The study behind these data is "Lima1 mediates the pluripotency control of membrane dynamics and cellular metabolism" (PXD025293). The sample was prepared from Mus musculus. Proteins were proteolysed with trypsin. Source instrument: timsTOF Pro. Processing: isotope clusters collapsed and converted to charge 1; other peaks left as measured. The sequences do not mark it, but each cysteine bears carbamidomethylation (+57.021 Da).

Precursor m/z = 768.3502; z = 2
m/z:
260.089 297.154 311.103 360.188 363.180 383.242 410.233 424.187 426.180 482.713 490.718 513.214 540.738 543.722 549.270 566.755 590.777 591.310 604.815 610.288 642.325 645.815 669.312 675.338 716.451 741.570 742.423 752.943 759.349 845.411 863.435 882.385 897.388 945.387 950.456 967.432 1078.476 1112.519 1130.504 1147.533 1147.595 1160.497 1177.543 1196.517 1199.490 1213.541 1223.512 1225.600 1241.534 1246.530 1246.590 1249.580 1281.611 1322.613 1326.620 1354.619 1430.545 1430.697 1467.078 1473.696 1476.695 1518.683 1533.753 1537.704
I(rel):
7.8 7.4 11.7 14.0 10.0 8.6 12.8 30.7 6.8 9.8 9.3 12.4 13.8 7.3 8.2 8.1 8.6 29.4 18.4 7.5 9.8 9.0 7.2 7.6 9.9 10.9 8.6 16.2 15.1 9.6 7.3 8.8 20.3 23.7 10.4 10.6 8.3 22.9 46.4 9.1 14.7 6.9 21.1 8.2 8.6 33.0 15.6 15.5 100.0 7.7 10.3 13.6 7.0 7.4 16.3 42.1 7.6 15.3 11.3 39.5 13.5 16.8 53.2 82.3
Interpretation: M[Oxidation]YIYSGNSLQDTK - very likely, 90%
Elemental formula: C66H102N16O24S
Precursor mass error: -7.5 ppm
Bonds covered: 3 of 12
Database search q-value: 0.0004
Source protein: Phagosome assembly factor 1 (Phaf1, Q922R1)
Species: Mus musculus
Residues the ladder does not order: M1-Y2, Y4-Q10, D11-K13
Peak labels:
y3 +DTK: 363.180
y10: 1112.519
y11 +I: 1225.600
b2 +M[Oxidation]Y: 311.103
b3 +I: 424.187
b3-CH4SO: 360.188
parent-H2O++: 759.349